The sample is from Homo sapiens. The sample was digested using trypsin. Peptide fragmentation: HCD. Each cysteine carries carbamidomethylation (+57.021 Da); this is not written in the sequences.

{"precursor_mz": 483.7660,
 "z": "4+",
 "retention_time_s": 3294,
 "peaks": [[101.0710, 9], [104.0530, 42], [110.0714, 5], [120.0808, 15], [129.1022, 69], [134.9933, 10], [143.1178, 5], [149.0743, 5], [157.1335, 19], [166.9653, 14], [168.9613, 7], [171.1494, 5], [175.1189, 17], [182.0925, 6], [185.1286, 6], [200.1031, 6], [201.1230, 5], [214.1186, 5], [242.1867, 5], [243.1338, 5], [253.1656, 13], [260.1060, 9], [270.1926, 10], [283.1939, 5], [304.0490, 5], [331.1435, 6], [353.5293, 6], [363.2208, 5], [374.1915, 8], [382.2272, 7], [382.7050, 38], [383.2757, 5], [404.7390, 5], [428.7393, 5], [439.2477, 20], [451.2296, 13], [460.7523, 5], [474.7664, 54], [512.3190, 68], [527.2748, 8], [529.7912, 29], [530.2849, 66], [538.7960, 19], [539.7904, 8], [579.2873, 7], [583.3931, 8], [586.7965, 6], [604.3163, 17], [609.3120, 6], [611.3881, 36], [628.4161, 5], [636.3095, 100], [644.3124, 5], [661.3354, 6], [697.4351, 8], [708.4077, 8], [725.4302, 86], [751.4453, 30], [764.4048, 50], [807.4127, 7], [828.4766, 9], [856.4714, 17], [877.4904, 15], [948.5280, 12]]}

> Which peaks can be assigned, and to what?
175.12 -> y1; 451.23 -> y3; 579.29 -> y4; 636.31 -> y5; 764.40 -> y6; 382.71 -> y6++; 877.49 -> y7; 439.25 -> y7++; 948.53 -> y8; 474.77 -> y8++; 538.80 -> y9++; 604.32 -> y10++; 661.34 -> y11++; 270.19 -> b2; 383.28 -> b3; 512.32 -> b4; 611.39 -> b5; 725.43 -> b6; 363.22 -> b6++; 856.47 -> b7; 428.74 -> b7++; 374.19 -> y6-NH3++; 529.79 -> y9-H2O++; 530.28 -> y9-NH3++; 253.17 -> b2-NH3; 708.41 -> b6-NH3; 583.39 -> a5; 697.44 -> a6; 828.48 -> a7; 157.13 -> internal AL-CO; 185.13 -> internal AL; 200.10 -> internal QA; 214.12 -> internal VN; 242.19 -> internal LK; 243.13 -> internal LE; 260.11 -> internal MQ; 331.14 -> internal MQA; 101.07 -> immonium Q; 104.05 -> immonium M; 120.08 -> immonium F

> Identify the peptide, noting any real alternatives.
LRLEVNMQALKGQFER (confidence 0.99)

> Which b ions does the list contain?
b2, b3, b4, b5, b6 and b7.

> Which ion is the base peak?
Identity of m/z 636.3095: y5 - the last 5 residues (GQFER), charge 1+.

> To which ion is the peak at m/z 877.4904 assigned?
You are looking at y7 at m/z 877.4904, which corresponds to the last 7 residues (LKGQFER), charge 1+.